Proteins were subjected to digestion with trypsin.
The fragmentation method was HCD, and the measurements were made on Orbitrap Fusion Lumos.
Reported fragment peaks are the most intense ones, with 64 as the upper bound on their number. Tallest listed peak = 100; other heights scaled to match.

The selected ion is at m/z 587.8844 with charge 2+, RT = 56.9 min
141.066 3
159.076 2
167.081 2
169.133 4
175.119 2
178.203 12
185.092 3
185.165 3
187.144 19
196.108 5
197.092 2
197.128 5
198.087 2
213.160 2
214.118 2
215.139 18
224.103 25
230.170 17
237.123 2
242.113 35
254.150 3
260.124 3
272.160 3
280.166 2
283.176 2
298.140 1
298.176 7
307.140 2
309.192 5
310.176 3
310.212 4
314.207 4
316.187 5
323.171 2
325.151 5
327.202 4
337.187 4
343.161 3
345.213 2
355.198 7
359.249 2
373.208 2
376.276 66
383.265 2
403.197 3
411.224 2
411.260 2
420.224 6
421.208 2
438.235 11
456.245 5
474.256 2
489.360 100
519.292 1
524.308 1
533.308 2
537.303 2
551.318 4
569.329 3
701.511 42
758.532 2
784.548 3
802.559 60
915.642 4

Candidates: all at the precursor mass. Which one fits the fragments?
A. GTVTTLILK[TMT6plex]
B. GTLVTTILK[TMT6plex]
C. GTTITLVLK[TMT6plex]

Answer: C

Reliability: 0.99
Peak assignments: [(141.066, "b2-H2O"), (159.076, "b2"), (185.165, "int LV-CO"), (187.144, "int TI-CO"), (197.128, "int TI-H2O"), (213.160, "int LV"), (215.139, "int TI"), (230.170, "tag ion"), (242.113, "b3-H2O"), (260.124, "b3"), (298.176, "int TTI-H2O"), (314.207, "int TLV"), (316.187, "int TTI"), (345.213, "a4"), (355.198, "b4-H2O"), (359.249, "y1-NH3"), (373.208, "b4"), (376.276, "y1"), (456.245, "b5-H2O"), (474.256, "b5"), (489.360, "y2"), (569.329, "b6-H2O"), (701.511, "y4"), (784.548, "y5-H2O"), (802.559, "y5"), (915.642, "y6")]